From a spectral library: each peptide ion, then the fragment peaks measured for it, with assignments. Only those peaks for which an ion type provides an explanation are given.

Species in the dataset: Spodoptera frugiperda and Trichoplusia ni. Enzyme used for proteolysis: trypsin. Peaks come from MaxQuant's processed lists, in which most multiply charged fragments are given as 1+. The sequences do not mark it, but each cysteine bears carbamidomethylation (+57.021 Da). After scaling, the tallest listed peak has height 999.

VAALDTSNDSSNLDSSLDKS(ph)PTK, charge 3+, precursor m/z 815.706
(115.087,48) "int(AA-CO)"
(129.102,186) "y1-H2O"
(130.086,75) "y1-NH3"
(143.082,66) "int(AA)"
(143.118,451) "a2"
(147.113,158) "y1"
(157.134,291) "int(AL-CO)"
(171.113,999) "b2"
(185.128,145) "int(AL)"
(189.087,63) "int(TS)"
(201.123,45) "int(SL)"
(202.082,61) "int(SN)"
(217.082,93) "int(DT)"
(229.118,74) "int(LD)"
(230.077,45) "int(ND)"
(242.150,692) "b3"
(248.160,45) "y2"
(256.166,50) "int(AAL)"
(300.155,107) "int(ALD)"
(317.109,56) "int(SND)"
(345.213,269) "y3"
(371.192,194) "int(AALD)"
(414.235,405) "y4-H3PO4"
(418.157,43) "int(DTSN)"
(512.212,65) "y4"
(542.330,121) "y5-H3PO4"
(640.309,87) "y5"
(657.358,53) "y6-H3PO4"
(755.334,36) "y6"
(857.481,34) "y8-H3PO4"
(944.508,90) "y9-H3PO4"
(1042.484,113) "y9"
(1059.532,122) "y10-H3PO4"
(1157.506,95) "y10"
(1172.629,45) "y11-H3PO4"
(1877.864,57) "y18-H3PO4"
(1975.863,86) "y18"
(1992.903,74) "y19-H3PO4"
Assignment confidence: 99%

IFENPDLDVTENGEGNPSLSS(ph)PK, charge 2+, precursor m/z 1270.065
(120.081,356) "imm. F"
(129.102,120) "y1-H2O"
(147.113,76) "y1"
(167.081,72) "int(PS-H2O)"
(185.092,82) "int(PS)"
(212.103,138) "int(NP)"
(213.087,434) "int(PD)"
(216.097,74) "int(EN-CO)"
(226.082,120) "int(EN-H2O)"
(226.155,79) "y2-H2O"
(233.165,706) "a2"
(244.093,161) "int(EN)"
(244.165,363) "y2"
(261.160,650) "b2"
(277.117,201) "int(FE)"
(298.174,76) "int(PSL)"
(313.187,114) "y3-H3PO4"
(326.172,347) "int(PDL)"
(327.130,117) "int(NPD)"
(344.144,71) "int(DLD)"
(390.202,228) "b3"
(391.161,308) "int(FEN)"
(400.220,162) "y4-H3PO4"
(411.163,123) "y3"
(440.214,91) "int(NPDL)"
(441.198,999) "int(PDLD)"
(498.195,153) "y4"
(504.245,173) "b4"
(540.268,234) "int(PDLDV)"
(611.282,120) "y5"
(641.312,69) "int(PDLDVT)"
(697.387,188) "y7-H3PO4"
(698.296,78) "y13++"
(699.298,240) "b6-NH3"
(777.354,109) "y7-H2O"
(795.364,870) "y7"
(926.417,69) "b8-H2O"
(944.436,81) "b8"
(966.425,335) "y9"
(1152.495,280) "y11"
(1168.553,78) "y12-H3PO4"
(1266.541,203) "y12"
(1377.574,113) "y13-H2O"
(1398.651,163) "y14-H3PO4"
(1496.627,335) "y14"
Assignment confidence: 99%

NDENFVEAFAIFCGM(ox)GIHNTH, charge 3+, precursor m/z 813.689
(110.072,245) "imm. H"
(120.081,999) "imm. F"
(156.077,262) "y1"
(186.087,120) "y3++"
(202.082,188) "a2"
(213.050,89) "b2-NH3"
(230.077,534) "b2"
(290.149,156) "int(AFA)"
(300.155,150) "int(VEA)"
(341.108,89) "b3-H2O"
(342.092,89) "b3-NH3"
(348.153,123) "int(EAF)"
(359.119,281) "b3"
(371.165,95) "y3"
(419.190,149) "int(EAFA)"
(456.134,91) "b4-NH3"
(473.157,77) "b4"
(508.226,305) "y4"
(620.228,94) "b5"
(818.388,130) "y8-CH4SO"
(882.384,134) "y8"
(978.425,106) "y9-CH4SO"
(1042.415,83) "y9"
(1125.488,334) "y10-CH4SO"
(1189.486,397) "y10"
Assignment confidence: 99%